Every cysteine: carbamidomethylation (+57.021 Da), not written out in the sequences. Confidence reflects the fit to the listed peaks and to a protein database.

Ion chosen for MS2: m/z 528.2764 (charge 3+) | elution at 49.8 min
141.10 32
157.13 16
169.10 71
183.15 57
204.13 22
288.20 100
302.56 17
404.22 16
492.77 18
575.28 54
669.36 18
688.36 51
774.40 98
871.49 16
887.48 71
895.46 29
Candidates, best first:
1. IGGRPSTPELGDDLR, 90%
Monoisotopic mass: 1581.8111 Da | Precursor mass error: -2.3 ppm | Backbone bonds with an ion: 3 of 14 | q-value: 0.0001
Labelled peaks: y2+ at 288.20, y5+ at 575.28, y6+ at 688.36, b9+ at 895.46

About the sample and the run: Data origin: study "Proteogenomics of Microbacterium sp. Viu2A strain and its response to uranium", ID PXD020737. This sample is of Microbacterium sp. origin. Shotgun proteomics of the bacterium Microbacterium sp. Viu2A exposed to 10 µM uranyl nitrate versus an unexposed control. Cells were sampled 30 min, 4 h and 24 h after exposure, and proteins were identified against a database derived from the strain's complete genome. Conditions of this sample: strain: Viu2A. Protease for the digest: trypsin. The spectra were recorded on Q Exactive HF.